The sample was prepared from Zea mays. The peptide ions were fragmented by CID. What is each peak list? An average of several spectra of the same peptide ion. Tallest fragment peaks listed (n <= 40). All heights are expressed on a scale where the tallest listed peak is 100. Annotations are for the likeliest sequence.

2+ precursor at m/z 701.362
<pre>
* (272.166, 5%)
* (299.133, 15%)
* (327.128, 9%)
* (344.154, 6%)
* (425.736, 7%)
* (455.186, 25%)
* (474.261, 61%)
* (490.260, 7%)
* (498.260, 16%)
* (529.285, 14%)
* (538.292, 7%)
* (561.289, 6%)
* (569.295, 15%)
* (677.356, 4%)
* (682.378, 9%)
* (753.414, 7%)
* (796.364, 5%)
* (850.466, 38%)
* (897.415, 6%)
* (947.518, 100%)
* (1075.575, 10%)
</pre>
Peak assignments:
y2: 272.17
y4: 498.26
y5: 569.30
y6: 682.38
y7: 753.41
y8: 850.47
y8^2: 425.74
y9: 947.52
y9^2: 474.26
y10: 1075.58
y10^2: 538.29
b2: 327.13
b3: 455.19
y10-18^2: 529.29
a2: 299.13
Suggested sequence: YYQPPALAPEPR
Estimated confidence: 99%
Alternatives: none
PTMs: none
Formula: C66H96N16O18
Calculated mass: 1400.7089 Da